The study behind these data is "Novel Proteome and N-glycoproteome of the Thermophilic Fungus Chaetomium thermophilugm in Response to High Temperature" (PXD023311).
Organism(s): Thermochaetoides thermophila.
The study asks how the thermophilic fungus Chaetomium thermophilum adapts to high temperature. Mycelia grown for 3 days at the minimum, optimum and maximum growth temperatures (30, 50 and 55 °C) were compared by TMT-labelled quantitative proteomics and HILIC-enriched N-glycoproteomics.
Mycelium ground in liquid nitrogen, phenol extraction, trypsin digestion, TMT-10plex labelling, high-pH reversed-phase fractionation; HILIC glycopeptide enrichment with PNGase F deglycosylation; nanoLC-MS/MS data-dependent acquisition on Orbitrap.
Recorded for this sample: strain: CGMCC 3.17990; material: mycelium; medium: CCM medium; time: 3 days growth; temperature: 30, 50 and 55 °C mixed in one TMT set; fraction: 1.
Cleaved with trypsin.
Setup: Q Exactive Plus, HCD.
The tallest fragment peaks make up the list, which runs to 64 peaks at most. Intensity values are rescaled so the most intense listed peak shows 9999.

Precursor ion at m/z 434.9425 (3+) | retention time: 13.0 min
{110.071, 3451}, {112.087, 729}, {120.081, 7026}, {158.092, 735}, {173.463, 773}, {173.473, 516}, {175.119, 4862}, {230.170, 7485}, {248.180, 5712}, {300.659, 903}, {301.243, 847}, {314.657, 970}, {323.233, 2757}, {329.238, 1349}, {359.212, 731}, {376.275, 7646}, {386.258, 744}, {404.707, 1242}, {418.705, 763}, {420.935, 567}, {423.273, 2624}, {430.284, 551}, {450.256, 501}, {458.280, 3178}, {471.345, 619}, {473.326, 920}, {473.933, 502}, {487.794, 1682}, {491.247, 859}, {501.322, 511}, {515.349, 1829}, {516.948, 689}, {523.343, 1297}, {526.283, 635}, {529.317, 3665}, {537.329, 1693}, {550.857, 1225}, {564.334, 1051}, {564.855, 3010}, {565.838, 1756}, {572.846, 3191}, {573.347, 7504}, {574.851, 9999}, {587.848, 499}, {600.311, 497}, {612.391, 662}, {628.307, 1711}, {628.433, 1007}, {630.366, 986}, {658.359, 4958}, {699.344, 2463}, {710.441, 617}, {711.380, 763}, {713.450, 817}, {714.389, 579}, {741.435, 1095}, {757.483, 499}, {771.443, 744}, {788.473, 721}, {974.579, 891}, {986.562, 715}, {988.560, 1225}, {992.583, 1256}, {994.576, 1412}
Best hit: (tmt)-VEAELK(tmt)R [0.99]
Theoretical neutral mass: 1301.8073 Da; Error: -1.2 ppm; From protein: DNA replication licensing factor MCM5 (CTHT_0028550, G0S7R5); Location: 641-647; Residues whose order the peaks leave open: none
Assigned peaks: 112.087 [immonium R-NH3] | 158.092 [y1-NH3] | 175.119 [y1] | 230.170 [intact tag] | 301.243 [a1] | 323.233 [y3^2] | 329.238 [b1] | 423.273 [y5^2] | 430.284 [a2] | 458.280 [b2] | 487.794 [y6^2] | 501.322 [a3] | 515.349 [y2-NH3] | 529.317 [b3] | 564.855 [b6^2] | 628.433 [y3-NH3] | 630.366 [a4] | 658.359 [b4] | 771.443 [b5] | 974.579 [y6]